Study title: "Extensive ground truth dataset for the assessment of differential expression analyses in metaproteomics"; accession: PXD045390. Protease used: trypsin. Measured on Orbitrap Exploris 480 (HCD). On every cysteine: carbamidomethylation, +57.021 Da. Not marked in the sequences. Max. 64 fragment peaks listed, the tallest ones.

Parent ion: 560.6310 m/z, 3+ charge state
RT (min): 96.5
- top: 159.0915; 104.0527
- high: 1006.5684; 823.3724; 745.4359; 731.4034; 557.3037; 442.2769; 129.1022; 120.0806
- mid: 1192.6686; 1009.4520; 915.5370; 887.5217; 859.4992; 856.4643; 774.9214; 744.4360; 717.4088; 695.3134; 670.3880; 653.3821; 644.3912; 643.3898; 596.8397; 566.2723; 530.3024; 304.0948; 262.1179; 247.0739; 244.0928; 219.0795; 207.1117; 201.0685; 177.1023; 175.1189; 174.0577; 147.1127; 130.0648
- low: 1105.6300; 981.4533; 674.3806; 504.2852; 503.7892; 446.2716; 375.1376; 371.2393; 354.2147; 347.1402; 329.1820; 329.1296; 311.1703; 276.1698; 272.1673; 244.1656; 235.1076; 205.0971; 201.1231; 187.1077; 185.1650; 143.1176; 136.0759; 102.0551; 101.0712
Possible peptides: {"MDGAISVFKGDIASLR": "99%"}
Modified residues: none
Chemical formula: C73H122N20O23S
Calculated mass: 1678.8712 Da
Mass error: -0.0 ppm
Share of listed intensity explained: 42%
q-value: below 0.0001
Organism: Rhizobium johnstonii
Order taken from the database: D11-I12, A13-L15
Fragment matches:
104.05,immonium M
731.40,y7
1006.57,y9
120.08,immonium F
774.92,y15++
247.07,b2
859.50,y8
596.84,y11++
244.09,int(DGA)
717.41,y14++
219.08,a2
175.12,y1
1192.67,y11
304.09,b3
653.38,y12++
375.14,b4
446.27,y4
347.14,a4
674.38,y6
329.18,y6-NH3++
1105.63,y10
503.79,y9++
Further peaks fit a co-eluting peptide: RFFDEQWIDAPVR [z=3] - y3 371.24, y4 442.28, y5 557.30, b4 566.27, y6 670.39, b5 695.31, b6 823.37, y7 856.46, b7 1009.45